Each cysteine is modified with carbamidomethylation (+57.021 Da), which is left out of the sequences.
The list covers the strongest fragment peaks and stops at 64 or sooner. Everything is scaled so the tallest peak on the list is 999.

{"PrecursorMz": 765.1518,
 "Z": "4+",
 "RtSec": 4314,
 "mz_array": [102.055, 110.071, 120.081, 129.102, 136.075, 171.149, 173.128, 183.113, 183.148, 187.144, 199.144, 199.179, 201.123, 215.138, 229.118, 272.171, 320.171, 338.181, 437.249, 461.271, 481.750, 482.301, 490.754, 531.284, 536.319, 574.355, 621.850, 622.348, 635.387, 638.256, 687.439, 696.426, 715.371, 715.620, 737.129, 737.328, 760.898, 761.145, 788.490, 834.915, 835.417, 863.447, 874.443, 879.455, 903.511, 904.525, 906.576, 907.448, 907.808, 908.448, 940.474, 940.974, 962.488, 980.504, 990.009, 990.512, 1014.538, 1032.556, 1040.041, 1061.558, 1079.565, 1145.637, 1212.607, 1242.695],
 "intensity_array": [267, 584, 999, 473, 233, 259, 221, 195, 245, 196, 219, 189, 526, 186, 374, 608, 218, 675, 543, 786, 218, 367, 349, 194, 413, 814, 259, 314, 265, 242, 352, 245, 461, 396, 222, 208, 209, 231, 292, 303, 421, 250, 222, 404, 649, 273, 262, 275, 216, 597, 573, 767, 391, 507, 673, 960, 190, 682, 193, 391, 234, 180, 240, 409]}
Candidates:
1. ISHVVVEDTVVSDKCFPLEDTLLGKEK (confidence 0.99)
PTMs: only the fixed ones | Mass error: +1.3 ppm | Intensity explained: 79% | Observed mass: 3056.578 Da | Order not fixed by the main ion series: I1-S2, E7-D8, S12-C15, G24-K27
Peak annotations:
102.055  immonium E
110.071  immonium H
120.081  immonium F
129.102  y1-H2O
171.149  internal VV-CO
173.128  a2
183.113  b2-H2O
187.144  internal TL-CO
199.144  internal VV
201.123  b2
215.138  internal TL
229.118  internal VE
320.171  b3-H2O
338.181  b3
437.249  b4
461.271  y4
481.750  b9-H2O 2+
490.754  b9 2+
531.284  b10-H2O 2+
536.319  b5
574.355  y5
621.850  y11 2+
622.348  y11 2+ isotope
635.387  b6
687.439  y6
760.898  prec-NH3 4+
761.145  prec-NH3 4+ isotope
788.490  y7
834.915  b15 2+
835.417  b15 2+ isotope
874.443  y23 3+
879.455  b8
903.511  y8
908.448  b16 2+
940.474  y16 2+
940.974  y16 2+ isotope
962.488  b9-H2O
980.504  b9
990.009  y17 2+
990.512  y17 2+ isotope
1014.538  y9-H2O
1032.556  y9
1061.558  b10-H2O
1079.565  b10
1145.637  y10
1242.695  y11

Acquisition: Species of origin: Homo sapiens. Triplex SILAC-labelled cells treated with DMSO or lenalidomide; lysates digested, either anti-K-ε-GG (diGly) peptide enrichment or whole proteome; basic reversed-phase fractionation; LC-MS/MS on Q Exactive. Experimental condition: extract: whole proteome; method: triplex SILAC (light/medium/heavy), basic reversed-phase fractionation, Q Exactive; silac mix: light lenalidomide 1 uM, medium lenalidomide 10 uM, heavy DMSO; fraction: 09. The protein sample was treated with trypsin for digestion. Fragmentation = HCD.